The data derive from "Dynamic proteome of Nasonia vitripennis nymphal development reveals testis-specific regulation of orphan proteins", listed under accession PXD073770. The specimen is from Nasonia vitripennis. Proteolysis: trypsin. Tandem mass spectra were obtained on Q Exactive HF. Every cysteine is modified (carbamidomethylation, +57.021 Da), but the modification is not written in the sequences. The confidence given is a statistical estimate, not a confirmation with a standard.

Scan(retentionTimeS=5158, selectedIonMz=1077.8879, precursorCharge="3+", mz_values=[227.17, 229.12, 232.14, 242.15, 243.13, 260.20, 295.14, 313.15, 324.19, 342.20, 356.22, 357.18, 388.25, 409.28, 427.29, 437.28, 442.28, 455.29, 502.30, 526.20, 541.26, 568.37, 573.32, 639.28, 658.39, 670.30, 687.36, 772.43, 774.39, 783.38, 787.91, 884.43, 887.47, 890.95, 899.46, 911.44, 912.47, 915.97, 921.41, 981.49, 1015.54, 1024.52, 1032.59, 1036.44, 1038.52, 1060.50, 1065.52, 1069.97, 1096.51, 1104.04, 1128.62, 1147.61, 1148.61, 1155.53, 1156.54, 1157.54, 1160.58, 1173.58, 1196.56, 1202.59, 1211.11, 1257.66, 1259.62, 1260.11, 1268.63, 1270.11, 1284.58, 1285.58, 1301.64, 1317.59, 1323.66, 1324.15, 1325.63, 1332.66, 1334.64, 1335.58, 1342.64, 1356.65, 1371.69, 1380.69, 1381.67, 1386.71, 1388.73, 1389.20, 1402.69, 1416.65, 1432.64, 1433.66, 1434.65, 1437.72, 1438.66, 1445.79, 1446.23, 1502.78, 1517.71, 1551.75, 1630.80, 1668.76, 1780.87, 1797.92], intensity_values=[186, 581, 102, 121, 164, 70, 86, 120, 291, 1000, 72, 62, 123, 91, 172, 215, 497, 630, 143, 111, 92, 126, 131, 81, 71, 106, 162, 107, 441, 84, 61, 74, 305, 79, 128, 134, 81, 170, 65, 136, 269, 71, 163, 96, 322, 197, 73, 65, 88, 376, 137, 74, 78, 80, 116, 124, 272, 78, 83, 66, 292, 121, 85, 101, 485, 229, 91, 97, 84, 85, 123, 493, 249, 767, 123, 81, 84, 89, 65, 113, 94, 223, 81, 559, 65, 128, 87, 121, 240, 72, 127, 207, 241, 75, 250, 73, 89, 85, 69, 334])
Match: EVLLIQDTLMNMGAQGVRDDFINGVNGAIK
How sure: 99%
Modifications: none
Formula: C139H231N39O45S2
Calculated mass: 3230.6428 Da
Mass error: -0.3 ppm
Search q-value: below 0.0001
Precursor neutral mass: 3230.642 Da
Matched peaks: 227.17 is LL internal; 229.12 is b(2); 242.15 is IQ internal; 260.20 is y(2); 324.19 is b(3)-18; 342.20 is b(3); 357.18 is IQD internal; 388.25 is y(4); 427.29 is a(4); 437.28 is b(4)-18; 455.29 is b(4); 502.30 is y(5); 568.37 is b(5); 658.39 is y(7); 772.43 is y(8); 787.91 is y(15)^2; 887.47 is y(17)^2; 915.97 is y(18)^2; 981.49 is y(19)^2; 1032.59 is y(10); 1038.52 is y(20)^2; 1104.04 is y(21)^2; 1147.61 is y(11); 1148.61 is y(11) M+1; 1160.58 is y(22)^2; 1202.59 is y(23)-17^2; 1211.11 is y(23)^2; 1259.62 is y(24)-18^2; 1260.11 is y(24)-17^2; 1268.63 is y(24)^2; 1323.66 is y(25)-18^2; 1324.15 is y(25)-17^2; 1332.66 is y(25)^2; 1356.65 is b(25)-18^2; 1380.69 is y(26)-17^2; 1389.20 is y(26)^2